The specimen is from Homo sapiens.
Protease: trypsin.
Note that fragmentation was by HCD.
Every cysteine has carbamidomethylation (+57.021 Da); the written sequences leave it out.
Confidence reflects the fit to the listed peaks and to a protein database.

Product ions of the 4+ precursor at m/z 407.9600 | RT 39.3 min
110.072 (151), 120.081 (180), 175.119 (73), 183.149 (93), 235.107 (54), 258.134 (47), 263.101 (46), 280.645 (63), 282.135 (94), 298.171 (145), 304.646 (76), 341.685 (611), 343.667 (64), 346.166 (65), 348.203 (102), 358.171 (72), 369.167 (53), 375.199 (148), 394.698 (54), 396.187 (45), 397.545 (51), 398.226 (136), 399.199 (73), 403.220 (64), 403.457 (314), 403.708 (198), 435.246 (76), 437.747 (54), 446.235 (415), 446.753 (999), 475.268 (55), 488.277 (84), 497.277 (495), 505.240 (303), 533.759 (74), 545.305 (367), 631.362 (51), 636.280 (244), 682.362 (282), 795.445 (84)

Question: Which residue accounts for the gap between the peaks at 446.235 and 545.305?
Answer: For a gap of 99.070, the match is valine (V), with residue mass 99.068.

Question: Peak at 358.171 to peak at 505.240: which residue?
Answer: The peaks are 147.069 apart, matching phenylalanine (F) with residue mass 147.068.

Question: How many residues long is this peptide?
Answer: 14 amino acid residues.

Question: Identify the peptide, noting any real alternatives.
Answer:
- NKDFMTPLHVAAER | 0.99

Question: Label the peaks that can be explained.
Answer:
m/z 175.119: y1+
m/z 375.199: y3+
m/z 446.235: y4+
m/z 545.305: y5+
m/z 682.362: y6+
m/z 341.685: y6++
m/z 795.445: y7+
m/z 398.226: y7++
m/z 446.753: y8++
m/z 298.171: y8+++
m/z 497.277: y9++
m/z 358.171: b3+
m/z 505.240: b4+
m/z 636.280: b5+
m/z 369.167: b6++
m/z 437.747: y8-H2O++
m/z 533.759: b9-H2O++
m/z 403.457: precursor-H2O++++
m/z 235.107: int. DF-CO
m/z 263.101: int. DF
m/z 348.203: int. PLH
m/z 110.072: imm H
m/z 120.081: imm F
m/z 403.708: precursor-H2O++++ 13C

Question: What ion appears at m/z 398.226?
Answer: You are looking at y7++ at m/z 398.226, which corresponds to the last 7 residues (LHVAAER), charge 2+.

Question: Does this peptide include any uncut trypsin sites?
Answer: 1 left uncut: after K2.